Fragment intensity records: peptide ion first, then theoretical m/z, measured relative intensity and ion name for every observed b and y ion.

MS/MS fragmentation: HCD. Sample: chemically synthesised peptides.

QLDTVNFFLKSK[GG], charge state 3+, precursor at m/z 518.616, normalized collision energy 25
1. 238.645:2% "y3++"
2. 242.150:19% "b2"
3. 261.156:7% "y1"
4. 295.187:4% "y4++"
5. 348.188:21% "y2"
6. 357.177:3% "b3"
7. 368.721:15% "y5++"
8. 442.255:17% "y6++"
9. 458.225:9% "b4"
10. 476.283:41% "y3"
11. 499.277:16% "y7++"
12. 548.811:13% "y8++"
13. 557.293:9% "b5"
14. 589.367:100% "y4"
15. 599.335:7% "y9++"
16. 647.346:2% "b11++"
17. 656.848:11% "y10++"
18. 671.336:33% "b6"
19. 713.390:2% "y11++"
20. 736.435:73% "y5"
21. 818.404:17% "b7"
22. 883.504:24% "y6"
23. 965.473:2% "b8"
24. 997.547:11% "y7"

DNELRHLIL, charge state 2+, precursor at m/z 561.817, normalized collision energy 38
1. 132.102:4% "y1"
2. 230.077:14% "b2"
3. 245.186:9% "y2"
4. 314.656:1% "b5++"
5. 359.120:8% "b3"
6. 383.186:38% "b6++"
7. 439.728:12% "b7++"
8. 472.204:2% "b4"
9. 495.329:1% "y4"
10. 496.270:1% "b8++"
11. 628.305:55% "b5"
12. 651.430:7% "y5"
13. 764.514:9% "y6"
14. 765.364:100% "b6"
15. 878.448:22% "b7"
16. 893.557:8% "y7"

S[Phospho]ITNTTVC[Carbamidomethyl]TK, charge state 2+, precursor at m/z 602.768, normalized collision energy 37
1. 147.113:42% "y1"
2. 248.160:45% "y2"
3. 281.090:6% "b2"
4. 408.191:100% "y3"
5. 507.260:29% "y4"
6. 608.307:34% "y5"
7. 709.355:46% "y6"
8. 823.398:20% "y7"
9. 924.445:22% "y8"

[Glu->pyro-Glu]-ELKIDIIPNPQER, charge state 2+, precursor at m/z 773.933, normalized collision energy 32
1. 175.119:5% "y1"
2. 304.162:1% "y2"
3. 353.218:9% "b3"
4. 466.302:31% "b4"
5. 529.273:9% "y4"
6. 581.329:27% "b5"
7. 643.316:4% "y5"
8. 661.875:3% "y11++"
9. 694.413:19% "b6"
10. 740.369:100% "y6"
11. 807.497:7% "b7"
12. 853.453:30% "y7"
13. 966.537:17% "y8"
14. 1081.564:32% "y9"
15. 1194.648:12% "y10"

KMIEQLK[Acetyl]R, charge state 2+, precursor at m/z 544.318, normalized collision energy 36
1. 175.119:24% "y1"
2. 260.143:8% "b2"
3. 345.224:10% "y2"
4. 373.227:6% "b3"
5. 458.309:13% "y3"
6. 586.367:30% "y4"
7. 715.410:59% "y5"
8. 828.494:100% "y6"
9. 959.534:77% "y7"

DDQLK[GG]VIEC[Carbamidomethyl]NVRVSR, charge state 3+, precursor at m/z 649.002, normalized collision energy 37
1. 175.119:16% "y1"
2. 231.061:17% "b2"
3. 262.151:4% "y2"
4. 359.120:22% "b3"
5. 361.219:4% "y3"
6. 365.720:2% "y6++"
7. 445.735:14% "y7++"
8. 472.204:4% "b4"
9. 510.256:20% "y8++"
10. 566.798:60% "y9++"
11. 616.332:100% "y10++"
12. 737.401:59% "y11++"
13. 793.943:25% "y12++"
14. 813.410:1% "b6"
15. 857.973:4% "y13++"
16. 890.463:2% "y7"
17. 915.486:3% "y14++"
18. 1019.505:2% "y8"
19. 1132.589:2% "y9"

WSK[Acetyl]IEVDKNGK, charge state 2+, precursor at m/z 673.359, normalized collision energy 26
1. 147.113:44% "y1"
2. 274.119:11% "b2"
3. 318.177:16% "y3"
4. 444.224:69% "b3"
5. 536.803:61% "y9++"
6. 557.308:12% "b4"
7. 561.299:15% "y5"
8. 580.320:79% "y10++"
9. 660.367:20% "y6"
10. 789.410:100% "y7"
11. 902.494:92% "y8"
12. 1072.600:21% "y9"
13. 1159.632:15% "y10"

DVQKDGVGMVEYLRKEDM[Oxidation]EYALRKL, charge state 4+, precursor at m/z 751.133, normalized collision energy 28
1. 215.103:83% "b2"
2. 260.197:17% "y2"
3. 343.161:33% "b3"
4. 520.284:33% "y8++"
5. 529.382:33% "y4"
6. 586.283:33% "b5"
7. 600.419:83% "y5"
8. 691.366:33% "y16+++"
9. 742.373:67% "b7"
10. 754.054:33% "y18+++"
11. 763.482:67% "y6"
12. 799.394:50% "b8"
13. 806.084:33% "y20+++"
14. 840.959:17% "y13++"
15. 844.426:67% "y21+++"
16. 887.124:100% "y22+++"
17. 892.525:33% "y7"
18. 922.490:50% "y14++"
19. 924.470:100% "b16++"
20. 987.012:100% "y15++"
21. 1036.546:33% "y16++"
22. 1130.577:17% "y18++"

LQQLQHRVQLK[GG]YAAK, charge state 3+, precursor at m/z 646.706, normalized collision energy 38
1. 147.113:85% "y1"
2. 218.150:65% "y2"
3. 242.150:100% "b2"
4. 289.187:50% "y3"
5. 370.208:40% "b3"
6. 452.250:47% "y4"
7. 483.293:5% "b4"
8. 566.323:14% "b9++"
9. 595.854:14% "y9++"
10. 622.865:5% "b10++"
11. 664.383:45% "y10++"
12. 694.388:26% "y5"
13. 728.413:27% "y11++"
14. 784.955:29% "y12++"
15. 807.472:9% "y6"
16. 848.984:43% "y13++"
17. 904.511:18% "b7"
18. 913.013:15% "y14++"
19. 1003.580:31% "b8"
20. 1131.638:20% "b9"
21. 1327.759:13% "y10"

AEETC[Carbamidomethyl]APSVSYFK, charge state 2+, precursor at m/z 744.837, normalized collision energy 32
1. 147.113:9% "y1"
2. 201.087:63% "b2"
3. 294.181:14% "y2"
4. 330.130:14% "b3"
5. 414.219:5% "y7++"
6. 431.177:7% "b4"
7. 457.245:10% "y3"
8. 529.752:1% "y9++"
9. 544.277:25% "y4"
10. 591.208:1% "b5"
11. 643.345:7% "y5"
12. 662.245:2% "b6"
13. 730.377:6% "y6"
14. 827.430:100% "y7"
15. 898.467:38% "y8"
16. 1058.498:28% "y9"
17. 1159.545:22% "y10"
18. 1288.588:11% "y11"